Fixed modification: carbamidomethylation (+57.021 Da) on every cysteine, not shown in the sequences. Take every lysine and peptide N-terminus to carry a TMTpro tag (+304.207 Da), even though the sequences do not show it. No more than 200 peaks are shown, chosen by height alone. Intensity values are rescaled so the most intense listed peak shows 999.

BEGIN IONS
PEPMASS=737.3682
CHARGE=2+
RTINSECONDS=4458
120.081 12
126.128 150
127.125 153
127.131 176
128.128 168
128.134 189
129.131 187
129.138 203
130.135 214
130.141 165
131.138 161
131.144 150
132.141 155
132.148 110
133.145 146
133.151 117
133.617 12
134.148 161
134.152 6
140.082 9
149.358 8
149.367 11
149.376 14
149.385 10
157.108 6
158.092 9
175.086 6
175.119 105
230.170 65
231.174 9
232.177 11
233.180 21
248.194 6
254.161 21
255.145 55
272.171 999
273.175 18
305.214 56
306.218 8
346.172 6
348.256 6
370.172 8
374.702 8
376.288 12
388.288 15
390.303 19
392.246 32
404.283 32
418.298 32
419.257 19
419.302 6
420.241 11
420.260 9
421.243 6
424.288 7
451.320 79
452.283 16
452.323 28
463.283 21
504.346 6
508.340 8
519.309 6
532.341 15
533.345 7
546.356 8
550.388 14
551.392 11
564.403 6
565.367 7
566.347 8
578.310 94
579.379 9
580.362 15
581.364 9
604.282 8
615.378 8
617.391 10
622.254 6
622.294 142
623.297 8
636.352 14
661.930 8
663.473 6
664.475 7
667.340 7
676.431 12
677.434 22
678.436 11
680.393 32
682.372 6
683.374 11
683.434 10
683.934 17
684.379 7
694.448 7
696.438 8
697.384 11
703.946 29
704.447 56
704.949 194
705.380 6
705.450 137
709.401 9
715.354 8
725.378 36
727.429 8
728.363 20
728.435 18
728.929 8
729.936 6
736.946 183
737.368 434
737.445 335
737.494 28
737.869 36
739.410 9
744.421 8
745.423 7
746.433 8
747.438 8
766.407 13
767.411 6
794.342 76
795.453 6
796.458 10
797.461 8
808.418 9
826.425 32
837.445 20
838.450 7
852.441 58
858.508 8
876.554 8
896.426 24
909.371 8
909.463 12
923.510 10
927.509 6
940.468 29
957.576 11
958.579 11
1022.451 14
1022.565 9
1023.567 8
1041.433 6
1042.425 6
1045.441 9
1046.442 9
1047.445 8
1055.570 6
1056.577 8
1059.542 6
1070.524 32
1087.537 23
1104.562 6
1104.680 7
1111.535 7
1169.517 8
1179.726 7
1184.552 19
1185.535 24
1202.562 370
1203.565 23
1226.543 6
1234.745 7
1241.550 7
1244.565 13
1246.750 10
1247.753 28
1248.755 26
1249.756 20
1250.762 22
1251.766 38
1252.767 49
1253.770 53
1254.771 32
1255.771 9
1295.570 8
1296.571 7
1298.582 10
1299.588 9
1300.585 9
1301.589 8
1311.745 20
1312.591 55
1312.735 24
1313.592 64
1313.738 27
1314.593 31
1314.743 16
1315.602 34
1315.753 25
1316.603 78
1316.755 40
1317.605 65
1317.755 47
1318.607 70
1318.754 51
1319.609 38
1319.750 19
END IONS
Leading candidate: SADFTNFDPR (almost certain)
Modifications: only the fixed ones | Elemental formula: C59[13C]7H97N15[15N]2O21 | Monoisotopic mass: 1472.7220 Da | Explained intensity: 59% | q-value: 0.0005 | Protein: Carbonic anhydrase 2 (CA2, P00918) | Residues: 172-181 | Protein's organism: Homo sapiens | Neutral mass: 1472.722 Da | Order not fixed by the main ion series: none
Peak identities:
mz,ion
120.081,imm F
126.128,reporter ion
127.125,reporter ion
127.131,reporter ion
128.128,reporter ion
128.134,reporter ion
129.131,reporter ion
129.138,reporter ion
130.135,reporter ion
130.141,reporter ion
131.138,reporter ion
131.144,reporter ion
132.141,reporter ion
132.148,reporter ion
133.145,reporter ion
133.151,reporter ion
134.148,reporter ion
134.152,reporter ion
157.108,y1-H2O
158.092,y1-NH3
175.119,y1
254.161,y2-H2O
255.145,y2-NH3
272.171,y2
273.175,y2 13C
305.214,cleaved tag
306.218,cleaved tag 13C
370.172,y3-NH3
392.246,b1
463.283,b2
578.310,b3
697.384,a4
725.378,b4
728.363,precursor-H2O++
737.368,precursor++
737.869,precursor++ 13C
808.418,b5-H2O
826.425,b5
896.426,y7
940.468,b6
1059.542,a7
1087.537,b7
1184.552,b8-H2O
1185.535,b8-NH3
1202.562,b8
1203.565,b8 13C
Apparently also in the isolation window: IQAEFEK, charge 2, m/z 736.93; its peaks: y1 451.320, b2 546.356, y2 580.362, b3 617.391, y3 727.429, b4 746.433, y5 927.509, y6 1055.570

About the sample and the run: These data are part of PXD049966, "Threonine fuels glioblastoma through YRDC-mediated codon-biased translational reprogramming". The biological source of the sample is Homo sapiens. The enzyme used for digestion was trypsin. For these measurements the instrument was Orbitrap Fusion Lumos and fragmentation was done by HCD.